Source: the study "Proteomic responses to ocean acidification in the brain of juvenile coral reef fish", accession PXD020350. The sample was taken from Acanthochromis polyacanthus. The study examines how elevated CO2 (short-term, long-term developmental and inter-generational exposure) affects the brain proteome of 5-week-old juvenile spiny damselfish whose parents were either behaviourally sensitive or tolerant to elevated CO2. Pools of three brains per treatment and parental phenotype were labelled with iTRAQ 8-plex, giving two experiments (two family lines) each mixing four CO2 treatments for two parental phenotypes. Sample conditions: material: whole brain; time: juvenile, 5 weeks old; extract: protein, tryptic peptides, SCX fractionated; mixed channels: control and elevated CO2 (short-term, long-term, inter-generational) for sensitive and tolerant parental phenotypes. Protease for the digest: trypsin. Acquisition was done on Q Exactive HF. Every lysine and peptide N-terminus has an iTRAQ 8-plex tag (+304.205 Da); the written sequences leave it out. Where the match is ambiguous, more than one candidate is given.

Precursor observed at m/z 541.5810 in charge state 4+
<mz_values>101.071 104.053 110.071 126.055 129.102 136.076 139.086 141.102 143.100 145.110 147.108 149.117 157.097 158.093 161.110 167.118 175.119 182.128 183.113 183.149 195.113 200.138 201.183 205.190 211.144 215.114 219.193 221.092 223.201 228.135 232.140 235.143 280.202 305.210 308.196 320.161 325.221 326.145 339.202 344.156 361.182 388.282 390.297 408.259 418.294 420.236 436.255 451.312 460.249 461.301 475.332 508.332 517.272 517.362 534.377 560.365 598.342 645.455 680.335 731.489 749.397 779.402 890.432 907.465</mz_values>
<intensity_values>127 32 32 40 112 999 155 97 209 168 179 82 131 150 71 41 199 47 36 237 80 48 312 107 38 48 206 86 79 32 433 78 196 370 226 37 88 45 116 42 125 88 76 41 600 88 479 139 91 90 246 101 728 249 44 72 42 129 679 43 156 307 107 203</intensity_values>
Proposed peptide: LVKPPIQVYGVEGR
Confidence: 99%
Modified residues: only the fixed ones; Chemical formula: C86[13C]14H167N25[15N]2O25; Theoretical neutral mass: 2162.3037 Da; Precursor mass error: -4.1 ppm; Bonds covered: 11 of 13; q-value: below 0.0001; Species: Acanthochromis polyacanthus; Neutral mass: 2162.295 Da; Stretches of unproven order: P4-I6
Fragment matches:
101.071 → imm(Q)
129.102 → int(GV-CO)
136.076 → imm(Y)
157.097 → int(GV)
158.093 → y1-NH3
167.118 → int(PP-CO)
175.119 → y1
183.149 → int(PI-CO)
195.113 → int(PP)
200.138 → int(QV-CO)
211.144 → int(PI)
215.114 → y2-NH3
221.092 → int(YG)
228.135 → int(QV)
232.140 → y2
305.210 → tag ion
308.196 → int(PPI)
320.161 → int(VYG)
339.202 → int(PIQ)
344.156 → y3-NH3
361.182 → y3
390.297 → a1
418.294 → b1
436.255 → int(PPIQ)
460.249 → y4
475.332 → b3 2+
517.272 → y5
517.362 → b2
680.335 → y6
779.402 → y7
890.432 → y8-NH3
907.465 → y8